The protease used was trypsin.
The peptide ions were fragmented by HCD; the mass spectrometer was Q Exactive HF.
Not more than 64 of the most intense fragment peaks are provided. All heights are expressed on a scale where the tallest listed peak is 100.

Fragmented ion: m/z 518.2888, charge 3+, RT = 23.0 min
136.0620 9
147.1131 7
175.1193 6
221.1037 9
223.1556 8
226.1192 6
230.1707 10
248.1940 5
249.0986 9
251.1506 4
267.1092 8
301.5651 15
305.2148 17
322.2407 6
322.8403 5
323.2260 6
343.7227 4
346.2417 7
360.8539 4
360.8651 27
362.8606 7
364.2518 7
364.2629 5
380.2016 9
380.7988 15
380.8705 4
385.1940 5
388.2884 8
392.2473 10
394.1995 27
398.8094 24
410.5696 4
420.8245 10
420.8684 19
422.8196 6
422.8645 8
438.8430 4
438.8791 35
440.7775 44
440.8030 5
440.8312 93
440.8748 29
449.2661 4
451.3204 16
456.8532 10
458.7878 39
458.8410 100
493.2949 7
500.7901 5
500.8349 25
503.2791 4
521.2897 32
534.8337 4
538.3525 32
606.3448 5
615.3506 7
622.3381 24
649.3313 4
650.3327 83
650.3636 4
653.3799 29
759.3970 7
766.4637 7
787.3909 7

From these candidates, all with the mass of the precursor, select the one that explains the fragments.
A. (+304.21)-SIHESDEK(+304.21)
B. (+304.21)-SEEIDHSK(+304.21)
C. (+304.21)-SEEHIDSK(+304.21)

C

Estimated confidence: near certain
Ions assigned: cleaved tag = 305.2148; a1 = 364.2518; b4-18(2+) = 385.1940; b1 = 392.2473; b4(2+) = 394.1995; y1 = 451.3204; a2 = 493.2949; b2-18 = 503.2791; b2 = 521.2897; y2 = 538.3525; a3 = 622.3381; b3 = 650.3327; y3 = 653.3799; a4 = 759.3970; y4 = 766.4637; b4 = 787.3909